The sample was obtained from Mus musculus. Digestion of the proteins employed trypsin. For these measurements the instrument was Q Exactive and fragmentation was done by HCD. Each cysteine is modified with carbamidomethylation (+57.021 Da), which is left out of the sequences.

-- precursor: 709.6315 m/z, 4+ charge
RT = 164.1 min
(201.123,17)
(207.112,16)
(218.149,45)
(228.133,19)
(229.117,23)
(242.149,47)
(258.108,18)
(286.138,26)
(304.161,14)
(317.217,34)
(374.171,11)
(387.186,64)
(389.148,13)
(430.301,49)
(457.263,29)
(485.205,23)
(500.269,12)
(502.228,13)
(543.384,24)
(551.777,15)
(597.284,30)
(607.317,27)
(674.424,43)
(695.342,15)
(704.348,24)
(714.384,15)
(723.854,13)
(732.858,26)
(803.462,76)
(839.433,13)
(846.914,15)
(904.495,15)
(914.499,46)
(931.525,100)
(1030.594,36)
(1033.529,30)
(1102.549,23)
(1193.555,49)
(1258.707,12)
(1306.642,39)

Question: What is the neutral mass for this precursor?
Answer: From (m/z − 1.00728) × 4 we get 2834.497 Da.

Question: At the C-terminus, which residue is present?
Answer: Lysine, written K.

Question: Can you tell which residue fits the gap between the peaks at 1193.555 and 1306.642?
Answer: Gap: 113.087 | Match: leucine or isoleucine (L/I) | Residue mass: 113.084

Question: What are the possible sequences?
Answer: LQVEHPVTECITGLDLVQEMILVAK (prob. 0.99)

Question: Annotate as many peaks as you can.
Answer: 201.123 is y2-NH3, 218.149 is y2, 228.133 is QV internal, 229.117 is VE internal, 242.149 is b2, 258.108 is QE internal, 286.138 is GLD internal, 304.161 is b5²⁺, 317.217 is y3, 374.171 is EMI internal, 387.186 is TGLD internal, 389.148 is QEM internal, 430.301 is y4, 457.263 is y8-H2O²⁺, 502.228 is QEMI internal, 543.384 is y5, 597.284 is b10²⁺, 607.317 is b5, 674.424 is y6, 695.342 is b12-H2O²⁺, 704.348 is b12²⁺, 723.854 is b13-H2O²⁺, 732.858 is b13²⁺, 803.462 is y7, 846.914 is b15²⁺, 914.499 is y8-NH3, 931.525 is y8, 1030.594 is y9, 1033.529 is b9, 1193.555 is b10, 1258.707 is y11, 1306.642 is b11

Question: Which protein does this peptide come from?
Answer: Propionyl-CoA carboxylase alpha chain, mitochondrial (Pcca, Q91ZA3), residues 350 to 374.

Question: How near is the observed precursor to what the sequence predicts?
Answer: The computed m/z is 709.6303; the error is therefore +1.7 ppm.

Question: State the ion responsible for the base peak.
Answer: The identity of the m/z 931.525 peak is y8: the last 8 residues (QEMILVAK), charge 1+.

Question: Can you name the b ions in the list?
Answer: b2, b5, b9, b10, b11, b12, b13 and b15.